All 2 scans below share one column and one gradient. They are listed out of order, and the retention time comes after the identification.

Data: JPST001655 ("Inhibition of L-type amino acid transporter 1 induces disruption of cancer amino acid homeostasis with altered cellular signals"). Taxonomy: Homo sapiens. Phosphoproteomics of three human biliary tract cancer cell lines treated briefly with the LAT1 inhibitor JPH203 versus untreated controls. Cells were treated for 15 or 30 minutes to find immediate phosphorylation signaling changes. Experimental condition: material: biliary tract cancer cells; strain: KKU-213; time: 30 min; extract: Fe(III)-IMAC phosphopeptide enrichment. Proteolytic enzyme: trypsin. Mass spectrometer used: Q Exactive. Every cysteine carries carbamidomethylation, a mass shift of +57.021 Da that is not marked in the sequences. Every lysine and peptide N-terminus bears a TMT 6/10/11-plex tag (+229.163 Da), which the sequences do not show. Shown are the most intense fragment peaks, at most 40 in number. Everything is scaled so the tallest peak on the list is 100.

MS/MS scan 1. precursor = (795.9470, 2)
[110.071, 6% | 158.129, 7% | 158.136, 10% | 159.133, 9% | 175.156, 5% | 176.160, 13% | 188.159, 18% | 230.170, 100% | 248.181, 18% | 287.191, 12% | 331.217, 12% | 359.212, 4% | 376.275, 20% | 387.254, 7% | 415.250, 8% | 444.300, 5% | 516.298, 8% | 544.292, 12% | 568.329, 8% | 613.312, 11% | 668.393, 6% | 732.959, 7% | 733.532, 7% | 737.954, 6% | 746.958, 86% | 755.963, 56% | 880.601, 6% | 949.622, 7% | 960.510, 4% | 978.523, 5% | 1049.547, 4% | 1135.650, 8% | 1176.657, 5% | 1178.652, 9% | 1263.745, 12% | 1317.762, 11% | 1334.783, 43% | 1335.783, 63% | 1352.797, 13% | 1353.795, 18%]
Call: GQES(+79.97)FKK (prob. 99%)
Explained peaks: 230.170 intact tag; 287.191 b1; 376.275 y1; 387.254 a2; 415.250 b2; 516.298 a3; 544.292 b3; 613.312 b4-H3PO4; 733.532 y2; 746.958 parent-H3PO4^2+; 880.601 y3; 949.622 y4-H3PO4
Elution time: 46.9 minutes

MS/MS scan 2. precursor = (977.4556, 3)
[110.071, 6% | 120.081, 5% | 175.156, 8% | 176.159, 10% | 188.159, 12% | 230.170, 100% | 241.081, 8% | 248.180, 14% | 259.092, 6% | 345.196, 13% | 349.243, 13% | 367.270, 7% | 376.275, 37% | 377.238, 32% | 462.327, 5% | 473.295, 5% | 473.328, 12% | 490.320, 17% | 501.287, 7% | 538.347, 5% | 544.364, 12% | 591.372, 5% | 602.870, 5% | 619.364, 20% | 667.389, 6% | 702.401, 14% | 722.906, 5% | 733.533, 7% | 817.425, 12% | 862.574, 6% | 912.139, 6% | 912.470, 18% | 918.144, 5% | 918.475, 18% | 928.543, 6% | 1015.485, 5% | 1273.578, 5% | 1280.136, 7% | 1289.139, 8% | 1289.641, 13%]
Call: FLET(+79.97)DS(+79.97)EEEQEEVNEKK (prob. 99%)
Explained peaks: 120.081 imm F; 230.170 intact tag; 241.081 internal EE-H2O; 259.092 internal EE; 349.243 a1; 367.270 y2^2+; 376.275 y1; 377.238 b1; 462.327 a2; 490.320 b2; 538.347 y5^2+; 591.372 a3; 602.870 y6^2+; 619.364 b3; 667.389 y7^2+; 702.401 b4-H3PO4; 722.906 y8-NH3^2+; 733.533 y2; 817.425 b5-H3PO4; 862.574 y3
Elution time: 71.7 minutes